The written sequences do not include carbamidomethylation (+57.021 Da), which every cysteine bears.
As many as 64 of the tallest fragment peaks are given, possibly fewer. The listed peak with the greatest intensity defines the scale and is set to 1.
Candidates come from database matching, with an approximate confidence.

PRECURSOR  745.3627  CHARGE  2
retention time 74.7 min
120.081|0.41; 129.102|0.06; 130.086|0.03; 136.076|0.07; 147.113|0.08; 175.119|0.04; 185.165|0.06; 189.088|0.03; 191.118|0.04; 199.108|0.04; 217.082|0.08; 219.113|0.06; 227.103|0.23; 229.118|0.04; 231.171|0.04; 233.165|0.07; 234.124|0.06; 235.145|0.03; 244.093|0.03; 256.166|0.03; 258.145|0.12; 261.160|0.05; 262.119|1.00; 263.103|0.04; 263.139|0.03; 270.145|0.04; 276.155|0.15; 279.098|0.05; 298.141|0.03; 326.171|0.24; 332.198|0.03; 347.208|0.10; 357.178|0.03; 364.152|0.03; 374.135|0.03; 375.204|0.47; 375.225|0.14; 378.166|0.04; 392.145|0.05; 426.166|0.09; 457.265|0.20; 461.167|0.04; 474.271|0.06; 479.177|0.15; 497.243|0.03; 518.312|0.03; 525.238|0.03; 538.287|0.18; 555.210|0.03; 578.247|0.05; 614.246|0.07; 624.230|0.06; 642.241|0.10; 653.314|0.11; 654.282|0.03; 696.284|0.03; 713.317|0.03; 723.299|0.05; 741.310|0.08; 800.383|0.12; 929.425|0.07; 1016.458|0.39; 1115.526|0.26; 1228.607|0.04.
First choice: [Carbamyl]-AFIVSEFDYVEK
P(correct): 99%
PTMs: carbamylation on the N-terminus | Elemental formula: C70H100N14O22 | Calculated mass: 1488.7137 Da | Cleavages seen: 10 of 11 | Source protein: Aminopeptidase N (ANPEP, P15144) | Taxon: Homo sapiens | Order taken from the database: A1-F2
Peak assignments:
- y_1, 147.11
- y_2, 276.16
- y_3, 375.23
- y_4, 538.29
- y_5, 653.31
- y_6, 800.38
- y_7, 929.43
- y_8, 1016.46
- y_10, 1228.61
- b_2, 262.12
- b_3, 375.20
- b_4, 474.27
- y_1-H2O, 129.10
- y_1-NH3, 130.09
- y_2-H2O, 258.15
- a_2, 234.12
- a_3, 347.21
- int(SE-CO), 189.09
- int(SE), 217.08
- int(VE), 229.12
- int(FI-CO), 233.17
- int(YV-CO), 235.15
- int(FI), 261.16
- int(FD), 263.10
- int(YV), 263.14
- int(DY), 279.10
- int(SEF), 364.15
- int(EFD-H2O), 374.14
- int(DYV), 378.17
- int(EFD), 392.15
- int(FDY), 426.17
- int(SEFD), 479.18
- int(FDYV), 525.24
- int(EFDY), 555.21
- imm F, 120.08
- imm Y, 136.08

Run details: Species sampled: Homo sapiens. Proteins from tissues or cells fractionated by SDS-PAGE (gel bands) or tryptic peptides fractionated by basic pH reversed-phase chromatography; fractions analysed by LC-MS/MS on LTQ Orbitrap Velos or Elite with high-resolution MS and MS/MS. Recorded for this sample: clinical group: histologically normal; time: adult; material: monocytes; extract: basic reversed-phase peptide fractionation; method: basic reversed-phase fractionation, LTQ Orbitrap Elite; fraction: 10. Fragmentation was carried out by HCD.